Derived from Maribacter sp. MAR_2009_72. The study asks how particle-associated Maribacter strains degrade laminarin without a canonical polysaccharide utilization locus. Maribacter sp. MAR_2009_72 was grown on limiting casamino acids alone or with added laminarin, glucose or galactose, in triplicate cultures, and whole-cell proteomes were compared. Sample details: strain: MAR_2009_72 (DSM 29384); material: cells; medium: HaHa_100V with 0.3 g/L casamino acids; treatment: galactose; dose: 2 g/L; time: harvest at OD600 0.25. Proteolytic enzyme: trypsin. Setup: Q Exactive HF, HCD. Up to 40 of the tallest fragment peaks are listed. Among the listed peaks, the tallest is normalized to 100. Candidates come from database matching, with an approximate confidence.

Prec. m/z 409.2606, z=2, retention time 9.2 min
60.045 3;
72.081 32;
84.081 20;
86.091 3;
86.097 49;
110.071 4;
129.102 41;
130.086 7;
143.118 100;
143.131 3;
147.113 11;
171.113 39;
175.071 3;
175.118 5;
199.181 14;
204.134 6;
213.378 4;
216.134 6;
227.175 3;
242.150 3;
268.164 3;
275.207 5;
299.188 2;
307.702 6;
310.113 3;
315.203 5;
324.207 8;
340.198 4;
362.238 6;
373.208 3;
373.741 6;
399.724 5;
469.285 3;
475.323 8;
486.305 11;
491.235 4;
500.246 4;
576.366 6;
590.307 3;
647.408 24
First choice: AVATLSKK
Reliability: 99%
Formula: C36H68N10O11
Theoretical neutral mass: 816.5069 Da
Error: -0.3 ppm
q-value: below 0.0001
Stretches of unproven order: none
Assignments:
m/z 143.12: a2
m/z 86.10: immonium L/I
m/z 129.10: y1-H2O
m/z 171.11: b2
m/z 72.08: immonium V
m/z 647.41: y6
m/z 84.08: immonium K-NH3
m/z 147.11: y1
m/z 324.21: y6²⁺
m/z 475.32: y4
m/z 130.09: y1-NH3
m/z 576.37: y5
m/z 373.74: y7²⁺
m/z 216.13: int(SK)
m/z 362.24: y3
m/z 275.21: y2
m/z 315.20: y6-H2O²⁺
m/z 60.05: immonium S
m/z 373.21: int(ATLS)
m/z 242.15: b3